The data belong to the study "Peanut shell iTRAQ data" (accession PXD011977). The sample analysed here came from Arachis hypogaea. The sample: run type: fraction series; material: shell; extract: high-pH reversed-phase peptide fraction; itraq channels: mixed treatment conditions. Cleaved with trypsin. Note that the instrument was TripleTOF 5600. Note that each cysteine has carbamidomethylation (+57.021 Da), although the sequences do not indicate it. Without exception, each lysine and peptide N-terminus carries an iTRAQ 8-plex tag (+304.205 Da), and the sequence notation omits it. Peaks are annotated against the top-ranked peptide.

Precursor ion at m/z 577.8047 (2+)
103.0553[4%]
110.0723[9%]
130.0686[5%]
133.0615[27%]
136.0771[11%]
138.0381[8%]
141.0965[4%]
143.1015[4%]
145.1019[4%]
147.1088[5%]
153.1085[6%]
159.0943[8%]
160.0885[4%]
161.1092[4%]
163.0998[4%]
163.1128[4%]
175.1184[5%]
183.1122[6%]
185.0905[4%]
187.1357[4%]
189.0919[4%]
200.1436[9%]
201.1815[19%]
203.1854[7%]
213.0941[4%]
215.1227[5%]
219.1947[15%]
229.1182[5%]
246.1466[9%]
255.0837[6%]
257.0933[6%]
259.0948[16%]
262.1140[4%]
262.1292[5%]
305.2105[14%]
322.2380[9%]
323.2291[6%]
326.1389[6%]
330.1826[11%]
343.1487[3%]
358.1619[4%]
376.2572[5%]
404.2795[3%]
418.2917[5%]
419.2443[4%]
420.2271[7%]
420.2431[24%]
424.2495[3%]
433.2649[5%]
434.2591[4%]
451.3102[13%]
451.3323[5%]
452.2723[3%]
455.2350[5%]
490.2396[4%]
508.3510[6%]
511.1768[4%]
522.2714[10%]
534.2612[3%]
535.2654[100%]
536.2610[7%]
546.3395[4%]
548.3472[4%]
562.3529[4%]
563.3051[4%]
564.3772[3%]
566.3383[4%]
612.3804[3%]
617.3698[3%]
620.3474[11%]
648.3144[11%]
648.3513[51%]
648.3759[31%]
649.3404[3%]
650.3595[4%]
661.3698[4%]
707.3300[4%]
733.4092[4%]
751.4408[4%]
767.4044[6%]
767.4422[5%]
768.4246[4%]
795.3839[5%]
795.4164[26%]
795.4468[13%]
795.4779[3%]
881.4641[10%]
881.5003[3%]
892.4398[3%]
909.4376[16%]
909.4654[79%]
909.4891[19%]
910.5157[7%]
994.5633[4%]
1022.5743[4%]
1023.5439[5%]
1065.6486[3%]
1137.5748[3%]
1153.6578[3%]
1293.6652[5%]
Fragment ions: {"y1 +N": 133.0615, "y2 +I": 246.1466, "y5 +LFN": 620.3474, "b1 +D": 420.2431, "b2 +D": 535.2654, "b3 +L": 648.3513, "b4 +F": 795.4164, "b5 +N": 909.4654, "y2-NH3": 229.1182, "b5-NH3": 892.4398}
Peptide call: DDLFNIN
Posterior probability: 0.98
Modified residues: only the fixed ones
Calculated mass: 1153.5922 Da
Error: +2.3 ppm
Intensity explained: 37%
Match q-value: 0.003
Stretches of unproven order: none